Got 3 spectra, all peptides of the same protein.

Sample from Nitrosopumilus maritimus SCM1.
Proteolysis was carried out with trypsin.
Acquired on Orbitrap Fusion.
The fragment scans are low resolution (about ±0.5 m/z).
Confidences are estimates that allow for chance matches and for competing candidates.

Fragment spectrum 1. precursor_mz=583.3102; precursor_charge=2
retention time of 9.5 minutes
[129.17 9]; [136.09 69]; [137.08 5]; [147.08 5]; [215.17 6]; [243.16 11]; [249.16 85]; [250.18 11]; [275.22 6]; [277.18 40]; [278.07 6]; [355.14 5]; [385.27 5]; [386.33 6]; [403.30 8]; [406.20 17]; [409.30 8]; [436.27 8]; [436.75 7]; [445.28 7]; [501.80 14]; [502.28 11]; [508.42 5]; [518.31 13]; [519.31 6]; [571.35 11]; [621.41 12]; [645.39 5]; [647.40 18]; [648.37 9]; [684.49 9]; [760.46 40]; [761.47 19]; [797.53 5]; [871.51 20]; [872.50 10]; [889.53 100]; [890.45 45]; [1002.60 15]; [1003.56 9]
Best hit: YLELEDQKK - firm
Fragment ions: 129.17 is y(1)-H2O, 147.08 is y(1), 249.16 is a(2), 275.22 is y(2), 277.18 is b(2), 385.27 is y(3)-H2O, 386.33 is y(3)-NH3, 403.30 is y(3), 406.20 is b(3), 436.27 is y(7)-H2O(2+), 445.28 is y(7)(2+), 518.31 is y(4), 519.31 is b(4), 647.40 is y(5), 648.37 is b(5), 760.46 is y(6), 761.47 is y(6) M+1, 871.51 is y(7)-H2O, 889.53 is y(7), 890.45 is y(7) M+1, 1002.60 is y(8), 1003.56 is y(8) M+1

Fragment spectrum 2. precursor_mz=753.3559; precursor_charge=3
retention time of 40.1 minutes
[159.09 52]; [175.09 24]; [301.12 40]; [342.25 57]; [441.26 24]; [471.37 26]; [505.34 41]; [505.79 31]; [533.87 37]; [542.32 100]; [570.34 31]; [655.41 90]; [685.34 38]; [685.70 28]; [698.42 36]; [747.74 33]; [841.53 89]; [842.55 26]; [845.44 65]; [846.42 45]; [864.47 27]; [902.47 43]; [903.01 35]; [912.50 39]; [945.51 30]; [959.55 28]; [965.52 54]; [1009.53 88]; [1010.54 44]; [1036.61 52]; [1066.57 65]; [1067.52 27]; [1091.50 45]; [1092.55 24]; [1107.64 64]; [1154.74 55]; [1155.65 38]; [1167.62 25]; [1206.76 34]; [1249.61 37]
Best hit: FGHIDGAFMDTGPAWITHER - firm
Fragment ions: 159.09 is Imm-W, 175.09 is y(1), 342.25 is b(3), 441.26 is y(3), 505.34 is y(8)(2+), 533.87 is y(9)(2+), 542.32 is y(4), 570.34 is b(5), 655.41 is y(5), 685.34 is y(18)(3+), 698.42 is b(7), 747.74 is precursor-H2O(3+), 841.53 is y(6), 842.55 is y(6) M+1, 845.44 is b(8), 846.42 is b(8) M+1, 902.47 is y(16)(2+), 912.50 is y(7), 1009.53 is y(8), 1010.54 is y(8) M+1, 1066.57 is y(9), 1067.52 is y(9) M+1, 1091.50 is b(10), 1092.55 is b(10) M+1, 1167.62 is y(10), 1249.61 is b(12)

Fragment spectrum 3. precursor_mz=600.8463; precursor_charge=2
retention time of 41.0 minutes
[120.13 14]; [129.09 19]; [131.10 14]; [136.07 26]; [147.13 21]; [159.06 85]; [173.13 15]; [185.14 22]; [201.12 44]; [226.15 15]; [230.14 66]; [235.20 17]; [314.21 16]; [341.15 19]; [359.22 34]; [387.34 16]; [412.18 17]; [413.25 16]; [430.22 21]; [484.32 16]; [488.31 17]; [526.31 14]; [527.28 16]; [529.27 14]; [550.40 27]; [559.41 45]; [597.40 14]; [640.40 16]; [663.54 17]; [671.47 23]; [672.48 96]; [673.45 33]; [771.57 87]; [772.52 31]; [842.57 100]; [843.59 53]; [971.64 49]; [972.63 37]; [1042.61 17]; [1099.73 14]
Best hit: TGAEAVLAELVK - firm
Fragment ions: 129.09 is y(1)-H2O, 131.10 is a(2), 147.13 is y(1), 159.06 is b(2), 230.14 is b(3), 341.15 is b(4)-H2O, 359.22 is b(4) or y(3), 412.18 is b(5)-H2O, 430.22 is b(5), 488.31 is y(4), 529.27 is b(6), 550.40 is y(11)(2+), 559.41 is y(5), 672.48 is y(6), 673.45 is y(6) M+1, 771.57 is y(7), 772.52 is y(7) M+1, 842.57 is y(8), 843.59 is y(8) M+1, 971.64 is y(9), 972.63 is y(9) M+1, 1042.61 is y(10), 1099.73 is y(11)

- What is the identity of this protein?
  Phosphonate ABC transporter, periplasmic phosphonate-binding protein (Nmar_0875, A9A1D6).

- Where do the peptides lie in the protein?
  FGHIDGAFMDTGPAWITHER (130-149), TGAEAVLAELVK (150-161), YLELEDQKK (266-274).

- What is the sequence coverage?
  They cover 41 of 362 residues (11%).